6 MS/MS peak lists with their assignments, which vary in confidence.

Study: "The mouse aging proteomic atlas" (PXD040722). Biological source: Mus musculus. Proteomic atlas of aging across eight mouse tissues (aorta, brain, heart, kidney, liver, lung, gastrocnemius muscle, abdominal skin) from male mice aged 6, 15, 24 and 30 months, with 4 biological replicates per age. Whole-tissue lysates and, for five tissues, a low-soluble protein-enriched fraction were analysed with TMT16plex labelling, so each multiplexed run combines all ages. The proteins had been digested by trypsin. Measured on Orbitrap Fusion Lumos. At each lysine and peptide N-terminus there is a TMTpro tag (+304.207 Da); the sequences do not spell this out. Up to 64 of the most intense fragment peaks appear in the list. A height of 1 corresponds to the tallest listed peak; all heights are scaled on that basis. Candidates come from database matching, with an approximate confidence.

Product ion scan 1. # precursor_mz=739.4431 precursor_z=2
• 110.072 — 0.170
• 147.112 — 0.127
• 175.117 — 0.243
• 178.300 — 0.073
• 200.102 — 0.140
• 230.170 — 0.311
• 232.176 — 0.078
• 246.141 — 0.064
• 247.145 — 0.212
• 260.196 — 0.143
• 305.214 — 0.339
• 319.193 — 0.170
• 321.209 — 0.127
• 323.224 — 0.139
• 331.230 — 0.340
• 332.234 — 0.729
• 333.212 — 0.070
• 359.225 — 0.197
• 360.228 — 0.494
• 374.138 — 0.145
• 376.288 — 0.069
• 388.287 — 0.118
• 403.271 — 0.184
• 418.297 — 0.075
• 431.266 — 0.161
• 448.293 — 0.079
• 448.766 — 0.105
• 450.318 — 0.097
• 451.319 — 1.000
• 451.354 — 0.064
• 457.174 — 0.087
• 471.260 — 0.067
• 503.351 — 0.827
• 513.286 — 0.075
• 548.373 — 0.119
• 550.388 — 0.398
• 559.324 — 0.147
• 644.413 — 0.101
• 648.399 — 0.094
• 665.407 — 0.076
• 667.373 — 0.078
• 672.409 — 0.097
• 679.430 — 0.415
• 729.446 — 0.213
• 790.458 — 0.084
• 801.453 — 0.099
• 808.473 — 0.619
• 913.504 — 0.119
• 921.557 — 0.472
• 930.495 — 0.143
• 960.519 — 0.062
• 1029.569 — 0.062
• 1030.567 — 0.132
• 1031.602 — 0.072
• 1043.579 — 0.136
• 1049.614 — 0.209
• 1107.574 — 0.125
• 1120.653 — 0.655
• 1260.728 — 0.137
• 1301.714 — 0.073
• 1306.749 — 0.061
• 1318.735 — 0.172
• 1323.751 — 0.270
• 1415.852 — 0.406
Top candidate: no reliable match

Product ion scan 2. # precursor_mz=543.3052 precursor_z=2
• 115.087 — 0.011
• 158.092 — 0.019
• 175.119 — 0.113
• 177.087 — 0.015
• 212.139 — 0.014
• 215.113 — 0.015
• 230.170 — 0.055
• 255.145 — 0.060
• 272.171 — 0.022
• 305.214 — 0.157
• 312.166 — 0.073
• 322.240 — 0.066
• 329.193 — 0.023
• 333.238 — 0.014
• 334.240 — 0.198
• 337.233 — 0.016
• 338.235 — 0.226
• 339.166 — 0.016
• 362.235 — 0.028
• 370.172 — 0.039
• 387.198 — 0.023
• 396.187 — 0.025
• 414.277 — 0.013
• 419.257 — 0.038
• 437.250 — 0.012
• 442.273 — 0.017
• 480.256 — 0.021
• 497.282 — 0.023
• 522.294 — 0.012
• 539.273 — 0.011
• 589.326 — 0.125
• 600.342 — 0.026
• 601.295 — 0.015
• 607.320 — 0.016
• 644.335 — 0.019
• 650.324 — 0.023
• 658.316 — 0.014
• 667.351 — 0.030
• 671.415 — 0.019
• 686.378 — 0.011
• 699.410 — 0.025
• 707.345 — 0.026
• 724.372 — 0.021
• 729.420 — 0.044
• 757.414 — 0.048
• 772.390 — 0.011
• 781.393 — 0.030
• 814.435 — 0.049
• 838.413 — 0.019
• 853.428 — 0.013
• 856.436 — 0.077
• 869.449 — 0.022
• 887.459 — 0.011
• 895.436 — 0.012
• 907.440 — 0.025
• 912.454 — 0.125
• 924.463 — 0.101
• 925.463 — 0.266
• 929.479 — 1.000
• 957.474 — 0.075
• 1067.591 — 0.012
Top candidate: none found

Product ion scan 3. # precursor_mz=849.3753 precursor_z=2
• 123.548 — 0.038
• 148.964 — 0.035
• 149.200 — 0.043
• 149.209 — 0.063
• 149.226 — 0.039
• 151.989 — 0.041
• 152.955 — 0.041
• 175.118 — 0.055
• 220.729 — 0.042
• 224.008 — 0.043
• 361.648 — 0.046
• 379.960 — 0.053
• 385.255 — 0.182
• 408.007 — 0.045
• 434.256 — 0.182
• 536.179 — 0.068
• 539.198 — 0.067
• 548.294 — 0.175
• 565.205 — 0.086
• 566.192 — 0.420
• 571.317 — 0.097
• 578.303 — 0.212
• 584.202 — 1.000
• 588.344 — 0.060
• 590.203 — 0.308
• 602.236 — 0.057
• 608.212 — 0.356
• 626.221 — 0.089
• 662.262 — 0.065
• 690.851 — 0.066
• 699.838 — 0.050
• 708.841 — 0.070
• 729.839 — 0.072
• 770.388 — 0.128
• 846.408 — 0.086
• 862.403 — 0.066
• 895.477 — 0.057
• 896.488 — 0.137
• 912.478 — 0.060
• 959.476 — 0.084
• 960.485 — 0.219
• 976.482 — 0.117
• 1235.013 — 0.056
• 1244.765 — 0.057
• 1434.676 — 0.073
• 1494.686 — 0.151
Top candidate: not identified

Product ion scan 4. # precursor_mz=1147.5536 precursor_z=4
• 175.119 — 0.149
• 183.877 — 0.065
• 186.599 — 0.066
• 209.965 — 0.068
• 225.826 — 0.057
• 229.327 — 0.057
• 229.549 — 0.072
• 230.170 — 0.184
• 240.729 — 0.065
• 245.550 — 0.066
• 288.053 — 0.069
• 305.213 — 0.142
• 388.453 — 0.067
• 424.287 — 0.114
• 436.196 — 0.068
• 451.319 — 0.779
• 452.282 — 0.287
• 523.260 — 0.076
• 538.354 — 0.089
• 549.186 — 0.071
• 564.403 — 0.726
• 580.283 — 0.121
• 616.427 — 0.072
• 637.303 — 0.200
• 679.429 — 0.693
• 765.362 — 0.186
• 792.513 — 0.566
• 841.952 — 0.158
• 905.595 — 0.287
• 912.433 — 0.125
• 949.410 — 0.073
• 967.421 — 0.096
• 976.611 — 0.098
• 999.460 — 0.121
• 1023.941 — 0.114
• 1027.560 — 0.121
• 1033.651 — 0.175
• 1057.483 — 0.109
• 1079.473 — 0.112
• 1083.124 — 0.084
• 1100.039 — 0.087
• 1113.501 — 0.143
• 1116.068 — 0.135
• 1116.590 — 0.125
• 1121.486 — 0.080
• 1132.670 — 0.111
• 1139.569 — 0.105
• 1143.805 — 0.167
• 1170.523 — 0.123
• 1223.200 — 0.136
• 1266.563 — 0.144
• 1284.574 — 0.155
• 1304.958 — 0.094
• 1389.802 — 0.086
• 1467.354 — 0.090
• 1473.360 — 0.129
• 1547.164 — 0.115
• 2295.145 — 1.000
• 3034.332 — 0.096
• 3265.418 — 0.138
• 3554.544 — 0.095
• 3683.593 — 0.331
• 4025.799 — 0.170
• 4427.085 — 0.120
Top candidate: unassigned

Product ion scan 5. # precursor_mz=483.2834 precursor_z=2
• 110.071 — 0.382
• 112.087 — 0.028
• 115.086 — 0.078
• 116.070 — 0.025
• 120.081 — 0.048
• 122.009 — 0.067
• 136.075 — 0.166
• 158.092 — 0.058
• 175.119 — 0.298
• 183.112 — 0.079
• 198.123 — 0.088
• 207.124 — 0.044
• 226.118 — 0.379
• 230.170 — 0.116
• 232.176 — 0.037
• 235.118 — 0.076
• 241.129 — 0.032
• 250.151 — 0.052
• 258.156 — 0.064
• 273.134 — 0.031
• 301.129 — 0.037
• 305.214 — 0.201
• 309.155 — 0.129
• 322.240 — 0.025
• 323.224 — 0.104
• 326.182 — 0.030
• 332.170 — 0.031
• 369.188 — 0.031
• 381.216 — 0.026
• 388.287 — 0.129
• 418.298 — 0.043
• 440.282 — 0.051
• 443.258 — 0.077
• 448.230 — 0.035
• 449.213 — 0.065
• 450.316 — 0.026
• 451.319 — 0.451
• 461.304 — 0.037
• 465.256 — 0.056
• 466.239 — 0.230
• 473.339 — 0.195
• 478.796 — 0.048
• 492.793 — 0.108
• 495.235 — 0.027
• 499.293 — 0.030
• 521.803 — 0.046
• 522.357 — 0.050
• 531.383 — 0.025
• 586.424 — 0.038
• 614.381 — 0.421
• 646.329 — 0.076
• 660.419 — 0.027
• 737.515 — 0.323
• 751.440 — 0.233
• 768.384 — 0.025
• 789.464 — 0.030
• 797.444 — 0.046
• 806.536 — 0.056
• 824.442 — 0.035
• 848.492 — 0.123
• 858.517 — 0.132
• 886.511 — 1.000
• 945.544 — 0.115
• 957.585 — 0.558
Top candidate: not identified

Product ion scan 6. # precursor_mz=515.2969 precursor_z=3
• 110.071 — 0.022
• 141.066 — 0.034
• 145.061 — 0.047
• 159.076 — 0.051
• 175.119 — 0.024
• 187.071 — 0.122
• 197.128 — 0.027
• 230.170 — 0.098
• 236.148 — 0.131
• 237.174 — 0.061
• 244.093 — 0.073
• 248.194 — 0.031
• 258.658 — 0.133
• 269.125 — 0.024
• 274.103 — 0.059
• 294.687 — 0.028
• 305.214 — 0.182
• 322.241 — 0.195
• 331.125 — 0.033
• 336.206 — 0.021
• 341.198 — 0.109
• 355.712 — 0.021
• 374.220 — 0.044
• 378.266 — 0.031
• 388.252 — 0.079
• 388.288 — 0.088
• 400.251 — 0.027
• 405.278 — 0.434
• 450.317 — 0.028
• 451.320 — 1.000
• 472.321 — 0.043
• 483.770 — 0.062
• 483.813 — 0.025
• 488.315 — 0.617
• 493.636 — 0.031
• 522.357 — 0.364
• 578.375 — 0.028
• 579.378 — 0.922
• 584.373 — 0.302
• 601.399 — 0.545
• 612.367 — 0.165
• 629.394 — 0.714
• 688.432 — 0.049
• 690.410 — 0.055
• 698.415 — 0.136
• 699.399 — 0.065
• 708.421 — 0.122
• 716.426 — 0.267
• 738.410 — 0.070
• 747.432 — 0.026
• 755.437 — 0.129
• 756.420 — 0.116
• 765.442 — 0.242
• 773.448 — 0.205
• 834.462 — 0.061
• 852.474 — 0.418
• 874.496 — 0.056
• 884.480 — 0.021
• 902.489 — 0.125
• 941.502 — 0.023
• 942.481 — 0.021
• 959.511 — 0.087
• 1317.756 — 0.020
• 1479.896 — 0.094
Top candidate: not identified